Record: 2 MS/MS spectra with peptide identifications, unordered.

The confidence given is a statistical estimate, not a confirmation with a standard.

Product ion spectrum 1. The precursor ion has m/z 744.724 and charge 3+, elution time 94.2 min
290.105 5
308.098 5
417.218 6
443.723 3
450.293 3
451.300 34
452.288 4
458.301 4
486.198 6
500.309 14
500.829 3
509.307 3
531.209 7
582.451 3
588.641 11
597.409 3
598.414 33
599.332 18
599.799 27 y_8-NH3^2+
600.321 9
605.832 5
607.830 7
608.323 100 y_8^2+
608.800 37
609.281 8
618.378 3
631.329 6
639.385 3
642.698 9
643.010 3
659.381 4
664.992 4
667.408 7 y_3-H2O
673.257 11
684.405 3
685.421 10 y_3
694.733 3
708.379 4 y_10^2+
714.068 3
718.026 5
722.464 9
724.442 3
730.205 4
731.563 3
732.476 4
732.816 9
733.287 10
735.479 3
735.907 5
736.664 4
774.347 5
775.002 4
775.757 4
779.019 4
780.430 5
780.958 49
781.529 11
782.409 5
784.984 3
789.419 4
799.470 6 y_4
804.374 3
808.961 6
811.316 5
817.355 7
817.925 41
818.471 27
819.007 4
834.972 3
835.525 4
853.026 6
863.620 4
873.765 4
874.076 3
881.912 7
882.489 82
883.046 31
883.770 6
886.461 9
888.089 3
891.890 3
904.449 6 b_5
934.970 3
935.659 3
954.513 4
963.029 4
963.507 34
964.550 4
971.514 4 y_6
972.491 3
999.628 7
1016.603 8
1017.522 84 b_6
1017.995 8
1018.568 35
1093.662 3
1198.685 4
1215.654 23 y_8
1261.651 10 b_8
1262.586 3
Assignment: (tmtpro)-YYGESLPFGDNSFK(tmtpro) [99%]
Mods: a TMTpro tag on the N-terminus and a TMTpro tag on K14
Explained intensity: 26%
Backbone bonds with an ion: 6 of 13
Taxon: Macaca mulatta

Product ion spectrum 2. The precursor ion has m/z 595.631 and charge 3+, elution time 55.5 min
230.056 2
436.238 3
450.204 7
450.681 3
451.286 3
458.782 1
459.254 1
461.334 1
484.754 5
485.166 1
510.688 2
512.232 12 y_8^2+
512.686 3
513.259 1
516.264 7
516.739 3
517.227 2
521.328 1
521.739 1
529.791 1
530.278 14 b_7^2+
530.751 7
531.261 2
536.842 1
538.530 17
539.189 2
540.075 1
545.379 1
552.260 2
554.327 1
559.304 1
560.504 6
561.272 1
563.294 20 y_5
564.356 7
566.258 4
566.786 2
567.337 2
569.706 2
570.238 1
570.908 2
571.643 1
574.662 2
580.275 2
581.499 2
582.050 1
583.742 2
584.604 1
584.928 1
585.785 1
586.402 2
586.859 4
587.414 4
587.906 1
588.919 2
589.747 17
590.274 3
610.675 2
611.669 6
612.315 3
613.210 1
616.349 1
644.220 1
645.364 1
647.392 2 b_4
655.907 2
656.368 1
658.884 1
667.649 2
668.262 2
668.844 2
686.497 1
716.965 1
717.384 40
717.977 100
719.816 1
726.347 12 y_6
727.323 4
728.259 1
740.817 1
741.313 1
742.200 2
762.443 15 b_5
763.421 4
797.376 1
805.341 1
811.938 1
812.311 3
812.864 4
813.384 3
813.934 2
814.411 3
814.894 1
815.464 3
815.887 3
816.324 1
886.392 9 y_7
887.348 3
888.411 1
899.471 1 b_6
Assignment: (tmtpro)-GVVSDHC(cam)YPFSGR [90%]
Mods: a TMTpro tag on the N-terminus and carbamidomethylation on C7
Explained intensity: 18%
Backbone bonds with an ion: 5 of 12

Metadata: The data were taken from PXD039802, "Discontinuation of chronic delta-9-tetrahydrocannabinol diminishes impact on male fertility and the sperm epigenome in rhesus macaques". The sample originates from Macaca mulatta. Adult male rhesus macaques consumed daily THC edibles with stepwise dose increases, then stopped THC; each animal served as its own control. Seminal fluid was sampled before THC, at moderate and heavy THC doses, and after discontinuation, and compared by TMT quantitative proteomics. The proteins had been digested by trypsin. Mass spectrometer: Orbitrap Fusion.